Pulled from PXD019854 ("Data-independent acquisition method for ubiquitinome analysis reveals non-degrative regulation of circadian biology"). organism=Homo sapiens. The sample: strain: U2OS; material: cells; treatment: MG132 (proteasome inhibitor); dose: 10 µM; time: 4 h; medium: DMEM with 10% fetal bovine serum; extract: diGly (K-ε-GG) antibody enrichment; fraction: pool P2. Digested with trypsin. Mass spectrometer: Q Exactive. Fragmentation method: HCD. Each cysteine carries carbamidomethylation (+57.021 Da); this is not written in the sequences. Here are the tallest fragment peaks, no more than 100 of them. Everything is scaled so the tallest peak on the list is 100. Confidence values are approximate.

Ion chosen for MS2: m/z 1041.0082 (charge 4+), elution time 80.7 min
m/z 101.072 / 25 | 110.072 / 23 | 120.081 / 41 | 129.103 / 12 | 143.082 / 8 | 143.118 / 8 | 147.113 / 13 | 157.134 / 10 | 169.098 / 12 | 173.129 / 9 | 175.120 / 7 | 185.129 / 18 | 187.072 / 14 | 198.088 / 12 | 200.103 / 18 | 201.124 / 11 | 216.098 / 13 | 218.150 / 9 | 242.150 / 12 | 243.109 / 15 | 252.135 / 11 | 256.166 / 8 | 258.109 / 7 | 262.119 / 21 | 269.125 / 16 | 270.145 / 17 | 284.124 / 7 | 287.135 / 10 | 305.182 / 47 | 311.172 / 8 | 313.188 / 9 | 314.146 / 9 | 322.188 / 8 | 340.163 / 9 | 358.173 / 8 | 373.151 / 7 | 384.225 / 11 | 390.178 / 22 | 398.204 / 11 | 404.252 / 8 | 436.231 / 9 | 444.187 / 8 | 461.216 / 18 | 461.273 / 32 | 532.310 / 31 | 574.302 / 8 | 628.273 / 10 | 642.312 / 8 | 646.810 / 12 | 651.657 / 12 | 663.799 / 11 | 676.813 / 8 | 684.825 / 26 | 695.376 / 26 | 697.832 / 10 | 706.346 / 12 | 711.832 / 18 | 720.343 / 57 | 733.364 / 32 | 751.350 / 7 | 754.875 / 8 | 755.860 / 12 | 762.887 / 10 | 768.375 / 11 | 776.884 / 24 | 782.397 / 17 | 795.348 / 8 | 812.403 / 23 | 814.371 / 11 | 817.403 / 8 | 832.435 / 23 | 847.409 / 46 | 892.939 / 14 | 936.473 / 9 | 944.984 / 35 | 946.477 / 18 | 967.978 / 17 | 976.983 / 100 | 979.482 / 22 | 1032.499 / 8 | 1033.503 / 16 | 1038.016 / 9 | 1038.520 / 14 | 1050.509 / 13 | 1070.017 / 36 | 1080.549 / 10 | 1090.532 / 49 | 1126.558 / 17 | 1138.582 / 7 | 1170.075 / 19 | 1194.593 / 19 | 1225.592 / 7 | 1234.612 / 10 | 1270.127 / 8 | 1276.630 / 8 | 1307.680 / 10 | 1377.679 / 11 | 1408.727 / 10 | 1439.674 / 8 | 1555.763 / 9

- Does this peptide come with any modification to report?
  Yes. Modification entry: oxidation on M11 and oxidation on M27.

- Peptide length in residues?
  Peptide length = 40 residues.

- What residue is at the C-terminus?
  K (lysine).

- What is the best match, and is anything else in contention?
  {"FNQAIAHPGEM(+15.99)VGALAAQSLGEPATQM(+15.99)TLNTFHYAGVSAK": "99%"}

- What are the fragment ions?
  147.113 y1
218.150 y2
305.182 y3
404.252 y4
461.273 y5
532.310 y6
695.376 y7
832.435 y8
1080.549 y10
1194.593 y11
1307.680 y12
1408.727 y13
1555.763 y14
892.939 y16^2
976.983 y18^2
651.657 y18^3
1070.017 y20^2
1126.558 y21^2
1170.075 y22^2
262.119 b2
390.178 b3
461.216 b4
574.302 b5
782.397 b7
936.473 b9
684.825 b13^2
1439.674 b14
720.343 b14^2
776.884 b15^2
812.403 b16^2
129.103 y1-18
201.124 y2-17
944.984 y18-64^2
967.978 y18-18^2
1032.499 y19-18^2
1038.016 y20-64^2
1225.592 y23-17^2
373.151 b3-17
444.187 b4-17
711.832 b14-17^2
768.375 b15-17^2
143.082 int. AA
157.134 int. AI-28
169.098 int. PA
185.129 int. AI
187.072 int. GE
198.088 int. QS-18
200.103 int. QA
216.098 int. QS
242.150 int. GAL
243.109 int. NQ
252.135 int. PAT-18
256.166 int. AIA
269.125 int. AQS-18
270.145 int. PAT
284.124 int. PGE
287.135 int. AQS
313.188 int. QAI
314.146 int. NQA
358.173 int. AAQS
384.225 int. QAIA
398.204 int. PATQ
101.072 imm. Q
110.072 imm. H
120.081 imm. F
1038.520 y20-64^2 isotope
Likely co-fragmented peptide: TEQGGAHFSVSSLAEGSVTSVGSVNPAENFR, 3+, precursor 1041.17. Ions: y1 175.120, y2 322.188, y3 436.231, y6 733.364, y7 847.409, y8 946.477, y9 1033.503, y10 1090.532, y12 1276.630, y13 1377.679